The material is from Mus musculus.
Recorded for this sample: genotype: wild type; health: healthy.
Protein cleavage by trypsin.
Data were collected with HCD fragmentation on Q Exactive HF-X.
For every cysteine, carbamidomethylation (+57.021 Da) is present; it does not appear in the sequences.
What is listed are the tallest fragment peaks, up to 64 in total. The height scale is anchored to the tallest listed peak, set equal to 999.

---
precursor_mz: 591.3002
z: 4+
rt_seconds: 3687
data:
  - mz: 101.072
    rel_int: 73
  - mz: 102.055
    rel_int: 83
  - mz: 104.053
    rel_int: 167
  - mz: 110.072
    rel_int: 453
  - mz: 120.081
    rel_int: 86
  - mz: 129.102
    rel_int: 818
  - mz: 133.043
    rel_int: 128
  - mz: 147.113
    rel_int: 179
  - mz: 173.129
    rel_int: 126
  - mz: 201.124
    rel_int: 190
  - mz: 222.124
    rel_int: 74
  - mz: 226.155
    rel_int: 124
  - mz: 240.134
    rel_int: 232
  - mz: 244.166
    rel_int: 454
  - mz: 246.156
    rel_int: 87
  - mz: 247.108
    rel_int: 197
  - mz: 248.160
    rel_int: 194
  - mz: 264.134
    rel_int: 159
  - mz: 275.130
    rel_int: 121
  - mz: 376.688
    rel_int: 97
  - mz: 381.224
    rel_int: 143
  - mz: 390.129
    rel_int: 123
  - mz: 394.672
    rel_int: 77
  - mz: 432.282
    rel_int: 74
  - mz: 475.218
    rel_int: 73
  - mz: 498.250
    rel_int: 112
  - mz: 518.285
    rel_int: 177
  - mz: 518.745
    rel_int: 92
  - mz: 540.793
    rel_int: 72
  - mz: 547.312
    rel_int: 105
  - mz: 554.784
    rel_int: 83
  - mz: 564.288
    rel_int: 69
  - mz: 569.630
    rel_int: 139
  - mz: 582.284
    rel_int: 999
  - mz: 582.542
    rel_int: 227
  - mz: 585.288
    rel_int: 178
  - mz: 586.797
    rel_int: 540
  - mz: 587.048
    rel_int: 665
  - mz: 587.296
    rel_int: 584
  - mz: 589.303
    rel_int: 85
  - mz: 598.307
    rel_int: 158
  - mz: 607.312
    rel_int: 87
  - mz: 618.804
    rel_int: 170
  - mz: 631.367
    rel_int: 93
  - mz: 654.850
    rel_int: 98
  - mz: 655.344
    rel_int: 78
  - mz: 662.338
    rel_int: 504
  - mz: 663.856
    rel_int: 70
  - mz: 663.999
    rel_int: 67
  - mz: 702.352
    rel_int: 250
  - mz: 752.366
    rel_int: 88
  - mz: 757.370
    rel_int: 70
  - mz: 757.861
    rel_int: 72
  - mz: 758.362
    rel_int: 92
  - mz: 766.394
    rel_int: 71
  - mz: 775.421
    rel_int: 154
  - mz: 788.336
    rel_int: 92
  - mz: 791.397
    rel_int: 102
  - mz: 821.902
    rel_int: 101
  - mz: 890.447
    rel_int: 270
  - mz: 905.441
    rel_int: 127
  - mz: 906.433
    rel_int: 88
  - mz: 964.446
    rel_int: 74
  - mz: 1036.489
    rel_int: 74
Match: EKDNIRQEISIMNCLHHPK
Estimated confidence: secure, 99%
Other possibilities: n/a
Modifications: only the fixed ones; Formula: C99H164N32O31S2; Theoretical neutral mass: 2361.1682 Da; Explained intensity: 66%; Bonds covered: 11 of 18; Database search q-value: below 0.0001
Peak annotations:
| m/z | ion |
|---|---|
| 101.072 | immonium Q |
| 102.055 | a1 |
| 104.053 | immonium M |
| 110.072 | immonium H |
| 129.102 | y1-H2O |
| 133.043 | immonium C(cam) |
| 147.113 | y1 |
| 173.129 | int(IS-CO) |
| 201.124 | int(IS) |
| 226.155 | y2-H2O |
| 240.134 | b2-H2O |
| 244.166 | y2 |
| 381.224 | y3 |
| 498.250 | b8-H2O++ |
| 518.285 | y4 |
| 518.745 | y8++ |
| 554.784 | b9-H2O++ |
| 582.284 | b5-H2O |
| 586.797 | parent-H2O++++ |
| 587.048 | parent-NH3++++ |
| 587.296 | parent-NH3++++ isotope |
| 598.307 | b10-H2O++ |
| 607.312 | b10++ |
| 618.804 | y10++ |
| 631.367 | y5 |
| 654.850 | b11-H2O++ |
| 655.344 | b11-NH3++ |
| 663.856 | b11++ |
| 702.352 | y17+++ |
| 791.397 | y6 |
| 905.441 | y7 |
| 1036.489 | y8 |